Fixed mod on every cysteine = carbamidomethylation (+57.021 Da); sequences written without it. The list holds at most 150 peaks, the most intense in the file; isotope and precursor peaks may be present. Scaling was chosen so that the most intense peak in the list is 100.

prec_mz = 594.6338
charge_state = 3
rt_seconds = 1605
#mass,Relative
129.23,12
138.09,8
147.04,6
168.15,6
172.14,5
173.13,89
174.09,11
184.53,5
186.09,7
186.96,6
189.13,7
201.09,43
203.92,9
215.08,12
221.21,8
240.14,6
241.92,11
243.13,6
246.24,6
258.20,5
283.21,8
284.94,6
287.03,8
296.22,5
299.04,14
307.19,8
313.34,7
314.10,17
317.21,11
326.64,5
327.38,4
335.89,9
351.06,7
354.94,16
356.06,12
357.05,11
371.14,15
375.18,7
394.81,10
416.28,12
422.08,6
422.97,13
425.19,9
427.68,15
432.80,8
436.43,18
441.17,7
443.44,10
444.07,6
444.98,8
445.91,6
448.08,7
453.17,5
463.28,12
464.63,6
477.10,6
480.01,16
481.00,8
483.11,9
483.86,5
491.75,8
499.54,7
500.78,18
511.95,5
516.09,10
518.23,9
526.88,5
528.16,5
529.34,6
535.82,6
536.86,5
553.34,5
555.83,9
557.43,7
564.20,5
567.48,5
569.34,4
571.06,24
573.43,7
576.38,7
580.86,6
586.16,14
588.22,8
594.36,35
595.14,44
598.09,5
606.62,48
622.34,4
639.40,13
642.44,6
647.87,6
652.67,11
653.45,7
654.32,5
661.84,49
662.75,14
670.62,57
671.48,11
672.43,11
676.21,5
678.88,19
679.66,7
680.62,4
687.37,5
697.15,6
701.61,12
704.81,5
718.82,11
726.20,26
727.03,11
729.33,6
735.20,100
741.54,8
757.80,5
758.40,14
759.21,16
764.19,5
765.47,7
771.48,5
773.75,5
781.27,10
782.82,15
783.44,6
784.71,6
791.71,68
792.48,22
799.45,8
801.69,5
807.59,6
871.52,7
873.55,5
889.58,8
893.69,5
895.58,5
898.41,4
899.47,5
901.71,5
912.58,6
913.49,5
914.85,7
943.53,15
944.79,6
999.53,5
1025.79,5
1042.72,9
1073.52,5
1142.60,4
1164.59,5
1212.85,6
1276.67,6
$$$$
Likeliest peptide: SLIEQAGGKVEPEHCK
How sure: 99%
Modified residues: only the fixed ones | Formula: C75H124N22O26S | Calculated monoisotopic mass: 1780.8778 Da | Precursor error: +1.0 ppm | Backbone bonds with an ion: 11 of 15 | Measured neutral mass: 1780.880 Da
Annotated peaks:
147.04	y_1+
173.13	a_2+
201.09	b_2+
307.19	y_2+
314.10	b_3+
335.89	y_5++
425.19	b_4-H2O+
444.07	y_3+
571.06	y_10++ or b_5+
606.62	y_11++
642.44	b_6+
670.62	y_12++
735.20	y_13++
781.27	y_6-H2O+
791.71	y_14++
799.45	y_6+
898.41	y_7+

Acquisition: Organism of origin: Methylorubrum extorquens PA1. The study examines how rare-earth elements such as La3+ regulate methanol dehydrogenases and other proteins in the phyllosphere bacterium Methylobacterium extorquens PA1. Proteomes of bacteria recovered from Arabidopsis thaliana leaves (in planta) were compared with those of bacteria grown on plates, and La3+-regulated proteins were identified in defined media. Sample conditions: strain: PA1; material: bacterial cells. The proteins were cleaved with trypsin. Acquisition: HCD on Orbitrap Fusion. Fragments were measured at unit resolution, so match them within 0.5 m/z.